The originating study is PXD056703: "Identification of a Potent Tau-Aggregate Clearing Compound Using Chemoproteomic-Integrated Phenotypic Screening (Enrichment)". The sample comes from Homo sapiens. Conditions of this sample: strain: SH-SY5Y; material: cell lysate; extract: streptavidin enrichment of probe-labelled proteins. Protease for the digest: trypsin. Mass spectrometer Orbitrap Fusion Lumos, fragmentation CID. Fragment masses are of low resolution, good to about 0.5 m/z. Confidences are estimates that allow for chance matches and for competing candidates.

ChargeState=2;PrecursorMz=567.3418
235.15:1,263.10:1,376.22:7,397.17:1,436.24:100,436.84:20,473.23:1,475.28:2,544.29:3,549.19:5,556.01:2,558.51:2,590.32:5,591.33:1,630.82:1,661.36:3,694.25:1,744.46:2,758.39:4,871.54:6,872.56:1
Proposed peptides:
  YVPLADVK(+229.16) [0.99]
Modified residues: a TMT 6/10/11-plex tag on K8
Chemical formula: C51[13C]4H89N10[15N]O14
Precursor error: -0.4 ppm
Explained intensity: 81%
Bonds covered: 5 of 7
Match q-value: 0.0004
Protein match: Lamina-associated polypeptide 2, isoforms beta/gamma (TMPO, P42167)
Location: 394-401
Residues whose order the peaks leave open: Y1-V2, P3-L4
Interpreted peaks: 235.15: a2, 263.10: b2, 376.22: y1, 436.24: y6++, 473.23: b4, 475.28: y2, 544.29: b5, 558.51: precursor-H2O++, 590.32: y3, 591.33: y3 M+1, 661.36: y4, 758.39: b7, 871.54: y6, 872.56: y6 M+1